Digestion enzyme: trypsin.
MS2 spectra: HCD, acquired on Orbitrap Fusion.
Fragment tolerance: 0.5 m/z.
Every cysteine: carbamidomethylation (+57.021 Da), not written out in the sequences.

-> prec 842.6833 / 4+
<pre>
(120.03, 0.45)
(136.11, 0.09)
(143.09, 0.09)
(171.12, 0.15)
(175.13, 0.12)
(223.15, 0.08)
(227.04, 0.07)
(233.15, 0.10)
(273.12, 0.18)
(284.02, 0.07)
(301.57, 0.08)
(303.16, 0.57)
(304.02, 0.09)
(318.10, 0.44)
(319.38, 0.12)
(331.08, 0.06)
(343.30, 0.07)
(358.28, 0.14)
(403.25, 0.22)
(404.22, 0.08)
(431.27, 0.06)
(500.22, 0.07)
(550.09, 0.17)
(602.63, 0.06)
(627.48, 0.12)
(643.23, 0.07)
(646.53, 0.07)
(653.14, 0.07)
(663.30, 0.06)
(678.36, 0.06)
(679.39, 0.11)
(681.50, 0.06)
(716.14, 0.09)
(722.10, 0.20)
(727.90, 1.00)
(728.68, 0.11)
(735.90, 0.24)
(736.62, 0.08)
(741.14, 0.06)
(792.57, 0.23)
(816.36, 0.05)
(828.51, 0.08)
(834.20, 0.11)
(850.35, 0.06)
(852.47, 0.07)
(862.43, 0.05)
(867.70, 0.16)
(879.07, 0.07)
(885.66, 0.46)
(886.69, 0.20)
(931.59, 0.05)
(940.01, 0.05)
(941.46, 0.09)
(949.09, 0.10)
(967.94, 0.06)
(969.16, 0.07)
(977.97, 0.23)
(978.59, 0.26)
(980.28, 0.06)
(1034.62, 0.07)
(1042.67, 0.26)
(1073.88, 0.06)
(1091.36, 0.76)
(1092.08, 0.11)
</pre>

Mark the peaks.
- y19(3+), 727.90
- y19(2+), 1091.36
- y2, 303.16
- y15(2+), 885.66
- imm(F), 120.03
- b3, 318.10
- y18(2+), 1042.67
- y13(2+) or b14(2+), 735.90
- y14(2+), 792.57
- y17(2+), 977.97
- a4, 403.25
- y23(3+), 867.70
- b2, 171.12
- y6(2+), 358.28
- y1, 175.13
- imm(Y), 136.11
- a2, 143.09
- b5-H2O, 500.22
- y17-H2O(2+), 969.16
- b6-H2O, 663.30
- y12(2+), 678.36
- b6, 681.50
- b4, 431.27

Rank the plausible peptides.
  VAFLSYSTFGNPEGQWIDNVRDGVLALDKR (confidence 99%)